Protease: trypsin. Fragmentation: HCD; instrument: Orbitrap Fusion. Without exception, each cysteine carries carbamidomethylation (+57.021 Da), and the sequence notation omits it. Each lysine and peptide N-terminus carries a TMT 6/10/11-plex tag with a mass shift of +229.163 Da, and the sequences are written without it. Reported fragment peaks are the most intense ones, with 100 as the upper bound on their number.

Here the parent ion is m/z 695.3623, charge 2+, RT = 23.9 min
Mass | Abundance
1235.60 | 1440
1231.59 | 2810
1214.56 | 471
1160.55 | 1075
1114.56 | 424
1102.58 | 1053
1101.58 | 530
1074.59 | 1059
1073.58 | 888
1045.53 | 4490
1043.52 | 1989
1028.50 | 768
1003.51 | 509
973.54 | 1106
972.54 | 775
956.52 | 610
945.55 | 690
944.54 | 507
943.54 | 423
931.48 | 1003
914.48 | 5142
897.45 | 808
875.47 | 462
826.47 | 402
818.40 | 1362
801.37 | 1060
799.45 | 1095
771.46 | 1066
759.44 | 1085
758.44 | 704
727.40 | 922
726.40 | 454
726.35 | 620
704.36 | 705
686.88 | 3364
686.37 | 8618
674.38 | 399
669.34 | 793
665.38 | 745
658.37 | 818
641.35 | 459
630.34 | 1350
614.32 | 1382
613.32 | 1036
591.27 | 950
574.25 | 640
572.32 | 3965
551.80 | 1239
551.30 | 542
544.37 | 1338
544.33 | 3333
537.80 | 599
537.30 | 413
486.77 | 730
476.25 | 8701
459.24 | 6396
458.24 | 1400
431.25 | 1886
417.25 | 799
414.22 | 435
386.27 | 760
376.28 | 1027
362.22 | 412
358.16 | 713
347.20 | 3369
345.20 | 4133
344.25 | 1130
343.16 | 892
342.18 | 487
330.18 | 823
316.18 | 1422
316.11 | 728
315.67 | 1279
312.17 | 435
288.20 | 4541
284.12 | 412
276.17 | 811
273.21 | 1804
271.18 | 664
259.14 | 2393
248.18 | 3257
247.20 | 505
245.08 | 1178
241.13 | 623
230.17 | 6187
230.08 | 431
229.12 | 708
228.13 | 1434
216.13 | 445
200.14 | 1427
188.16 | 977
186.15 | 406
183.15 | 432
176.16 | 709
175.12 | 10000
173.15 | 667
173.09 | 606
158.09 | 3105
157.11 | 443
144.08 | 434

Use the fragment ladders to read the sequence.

At charge 2+, a precursor m/z of 695.3623 gives a neutral mass of 1388.710 Da.

y ladder (C-terminus first), start = water + proton (19.018):
y1 175.12: +156.10 = R
y2 276.17: +101.05 = T
y3 347.20: +71.03 = A
y4 476.25: +129.05 = E
y5 591.27: +115.02 = D
y6 704.36: +113.09 = L/I
y7 818.40: +114.04 = N
y8 931.48: +113.08 = L/I
y9 1045.53: +114.05 = N
Gap between the last y ion and the whole peptide (MH+): 344.19 = D with the terminal +229.16

b-ion ladder, read starting at the N-terminus, from a single proton (1.007):
b1 345.20: +344.19 = D with the terminal +229.16
b2 459.24: +114.04 = N
b3 572.32: +113.08 = L/I
b4 686.37: +114.05 = N
b5 799.45: +113.08 = L/I
b6 914.48: +115.03 = D
b7 1043.52: +129.04 = E
b8 1114.56: +71.04 = A
From the last b ion up to MH+ less water: 257.15 = possibly R + T

Record: peptide DNINIDEATR, matched; mass 1388.710 Da, calculated. Telling L from I takes more than these masses.

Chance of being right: 99%
Peak annotations:
y1-H2O 157.11
y1-NH3 158.09
internal AT 173.09
y1 175.12
internal NI-CO 200.14
internal NI 228.13
internal ID 229.12
whole tag 230.17
internal DE 245.08
y2-NH3 259.14
y2 276.17
internal DEA 316.11
y3-NH3 330.18
internal NIN 342.18
internal NID 343.16
b1 345.20
y3 347.20
internal IDE 358.16
a2 431.25
y4-H2O 458.24
b2 459.24
y4 476.25
a3 544.33
b3 572.32
y5-NH3 574.25
y5 591.27
a4 658.37
b4-NH3 669.34
b4 686.37
y6 704.36
a5 771.46
b5 799.45
y7-NH3 801.37
y7 818.40
b6-NH3 897.45
b6 914.48
y8 931.48
y9-NH3 1028.50
b7 1043.52
y9 1045.53
b8 1114.56